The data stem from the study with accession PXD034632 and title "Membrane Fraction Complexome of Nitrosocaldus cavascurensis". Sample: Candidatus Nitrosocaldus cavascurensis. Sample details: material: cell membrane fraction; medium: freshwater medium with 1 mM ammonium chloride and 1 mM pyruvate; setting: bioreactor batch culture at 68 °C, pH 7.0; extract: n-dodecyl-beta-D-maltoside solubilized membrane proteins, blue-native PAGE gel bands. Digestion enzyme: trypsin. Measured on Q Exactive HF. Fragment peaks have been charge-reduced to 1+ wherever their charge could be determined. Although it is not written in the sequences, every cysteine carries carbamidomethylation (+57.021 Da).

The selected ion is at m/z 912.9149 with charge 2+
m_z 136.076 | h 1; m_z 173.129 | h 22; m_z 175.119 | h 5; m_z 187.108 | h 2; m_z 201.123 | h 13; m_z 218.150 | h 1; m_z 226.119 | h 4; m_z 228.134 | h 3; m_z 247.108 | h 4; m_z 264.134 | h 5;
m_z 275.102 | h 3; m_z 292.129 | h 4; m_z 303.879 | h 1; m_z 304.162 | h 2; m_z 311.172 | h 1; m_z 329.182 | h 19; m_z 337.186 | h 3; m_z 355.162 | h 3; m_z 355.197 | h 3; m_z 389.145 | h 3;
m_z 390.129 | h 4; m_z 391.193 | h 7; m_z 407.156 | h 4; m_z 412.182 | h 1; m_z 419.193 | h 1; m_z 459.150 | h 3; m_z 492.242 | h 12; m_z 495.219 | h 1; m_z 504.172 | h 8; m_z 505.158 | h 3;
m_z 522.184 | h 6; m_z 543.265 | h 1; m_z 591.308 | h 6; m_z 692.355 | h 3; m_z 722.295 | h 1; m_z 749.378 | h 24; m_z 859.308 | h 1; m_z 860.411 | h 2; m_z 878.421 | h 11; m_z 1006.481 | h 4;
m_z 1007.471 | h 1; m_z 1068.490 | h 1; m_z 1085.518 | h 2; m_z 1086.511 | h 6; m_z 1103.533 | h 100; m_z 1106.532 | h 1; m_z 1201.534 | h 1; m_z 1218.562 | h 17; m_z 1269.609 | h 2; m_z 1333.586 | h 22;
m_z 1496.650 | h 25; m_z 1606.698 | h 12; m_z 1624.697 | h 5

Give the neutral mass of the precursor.
Evaluating 2 × (m/z − 1.00728) gives 1823.815 Da.

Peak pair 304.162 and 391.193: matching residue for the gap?
The gap comes to 87.031. The residue that fits is serine (S), residue mass 87.032.

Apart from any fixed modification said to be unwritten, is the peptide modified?
None to report.

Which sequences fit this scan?
TVQYDDPQEGTVTSER
Confidence in the match: 0.99

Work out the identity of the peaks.
  175.119 y(1)
  304.162 y(2)
  391.193 y(3)
  591.308 y(5)
  692.355 y(6)
  749.378 y(7)
  878.421 y(8)
  1006.481 y(9)
  1103.533 y(10)
  1218.562 y(11)
  1496.650 y(13)
  1624.697 y(14)
  201.123 b(2)
  329.182 b(3)
  492.242 b(4)
  722.295 b(6)
  1333.586 b(12)
  860.411 y(8)-H2O
  1085.518 y(10)-H2O
  1086.511 y(10)-NH3
  543.265 y(10)-H2O++
  1201.534 y(11)-NH3
  1606.698 y(14)-H2O
  311.172 b(3)-H2O
  173.129 a(2)
  226.119 int PQ
  228.134 int VQ
  264.134 int QY-CO
  292.129 int QY
  355.162 int PQE
  407.156 int QYD
  412.182 int PQEG
  522.184 int QYDD
  136.076 Imm-Y